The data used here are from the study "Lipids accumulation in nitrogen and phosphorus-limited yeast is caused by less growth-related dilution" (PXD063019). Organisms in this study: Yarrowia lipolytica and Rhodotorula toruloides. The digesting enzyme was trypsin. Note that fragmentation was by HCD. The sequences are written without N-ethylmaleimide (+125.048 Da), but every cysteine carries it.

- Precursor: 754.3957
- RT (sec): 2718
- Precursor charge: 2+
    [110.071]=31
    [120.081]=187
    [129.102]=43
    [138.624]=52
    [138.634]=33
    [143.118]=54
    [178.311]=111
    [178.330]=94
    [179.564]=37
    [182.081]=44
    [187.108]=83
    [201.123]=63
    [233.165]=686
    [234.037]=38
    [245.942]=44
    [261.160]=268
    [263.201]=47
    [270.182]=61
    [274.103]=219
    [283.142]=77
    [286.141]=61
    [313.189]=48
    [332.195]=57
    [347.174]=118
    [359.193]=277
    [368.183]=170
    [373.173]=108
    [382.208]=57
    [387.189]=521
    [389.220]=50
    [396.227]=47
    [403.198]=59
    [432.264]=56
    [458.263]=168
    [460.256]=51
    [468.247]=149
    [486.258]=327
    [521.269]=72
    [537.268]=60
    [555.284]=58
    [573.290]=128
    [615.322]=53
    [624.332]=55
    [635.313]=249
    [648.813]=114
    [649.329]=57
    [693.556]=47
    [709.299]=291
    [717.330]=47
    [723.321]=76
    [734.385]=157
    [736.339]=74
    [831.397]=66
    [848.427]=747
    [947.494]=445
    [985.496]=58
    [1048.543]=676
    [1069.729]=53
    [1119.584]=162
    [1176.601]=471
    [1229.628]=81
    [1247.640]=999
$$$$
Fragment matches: y13 = 1247.640, y8 = 848.427, a2 = 233.165, y10 = 1048.543, y12 = 1176.601, y9 = 947.494, b2 = 261.160, y6 = 635.313, imm(F) = 120.081, y11 = 1119.584, y7 = 734.385, b13-NH3 = 1229.628, y5 = 521.269, y8-NH3 = 831.397, int. TV = 201.123, b3 = 332.195, a5 = 432.264, y13-H2O^2 = 615.322, b5 = 460.256, b4 = 389.220, int. VNV = 313.189
Putative peptide: FIAGATVNVNSTASR, probability 99%
Mods: none; Chemical formula: C64H106N20O22; Theoretical neutral mass: 1506.7791 Da; Error: -1.5 ppm; Explained intensity: 57%; Cleavages seen: 9 of 14; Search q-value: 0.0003; Order not fixed by the main ion series: F1-I2, S11-R15